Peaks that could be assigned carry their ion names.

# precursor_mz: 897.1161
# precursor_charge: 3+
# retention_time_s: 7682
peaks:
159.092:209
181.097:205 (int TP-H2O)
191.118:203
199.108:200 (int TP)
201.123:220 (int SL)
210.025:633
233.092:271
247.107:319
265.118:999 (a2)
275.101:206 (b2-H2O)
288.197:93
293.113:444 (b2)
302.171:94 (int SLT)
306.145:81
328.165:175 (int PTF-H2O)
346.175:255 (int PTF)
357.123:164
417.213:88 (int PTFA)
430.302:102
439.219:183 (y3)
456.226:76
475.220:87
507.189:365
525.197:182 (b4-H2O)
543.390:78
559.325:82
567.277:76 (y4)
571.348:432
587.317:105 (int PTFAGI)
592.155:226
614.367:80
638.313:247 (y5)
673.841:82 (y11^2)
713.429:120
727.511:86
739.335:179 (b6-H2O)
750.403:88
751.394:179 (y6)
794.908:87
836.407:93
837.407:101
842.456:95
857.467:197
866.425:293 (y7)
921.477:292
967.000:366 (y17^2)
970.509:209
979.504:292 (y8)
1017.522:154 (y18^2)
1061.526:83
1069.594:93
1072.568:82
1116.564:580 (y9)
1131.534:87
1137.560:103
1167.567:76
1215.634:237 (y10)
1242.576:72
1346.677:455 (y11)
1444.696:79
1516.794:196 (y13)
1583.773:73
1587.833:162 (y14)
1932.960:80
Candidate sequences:
- EYYSLTPTFAGIMVHIDIAQYEK | 99%
PTMs: none | Precursor error: +4.4 ppm | Explained intensity: 55% | Protein: GDH/6PGL endoplasmic bifunctional protein (LOC106582765, A0A1S3P282) | Protein positions: 337-359 | Taxon: Salmo salar | Residues whose order the peaks leave open: E1-Y2, Y3-L5, P7-F9, G11-I12, Y21-K23

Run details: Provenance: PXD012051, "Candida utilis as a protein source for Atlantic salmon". Sampled organism(s): Salmo salar. Recorded for this sample: material: blood plasma. Protein digestion was performed with trypsin. Measurements were performed with Q Exactive as the instrument.